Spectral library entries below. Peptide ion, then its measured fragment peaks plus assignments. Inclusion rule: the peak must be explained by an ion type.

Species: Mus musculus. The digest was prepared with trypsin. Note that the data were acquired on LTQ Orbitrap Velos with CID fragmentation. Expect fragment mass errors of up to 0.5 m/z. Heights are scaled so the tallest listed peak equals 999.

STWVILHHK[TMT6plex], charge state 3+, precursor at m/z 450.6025
159.1 28 imm. W
161.1 22 a2
189.1 49 b2
357.1 50 b3-18
375.2 24 b3
376.3 28 y1
382.3 156 y4^2
388.0 321 y7^3
421.7 49 y8^3
438.8 291 y5^2
444.6 280 prec-18^3
474.2 21 b4
488.4 318 y6^2
581.5 999 y7^2
Conf.: 99%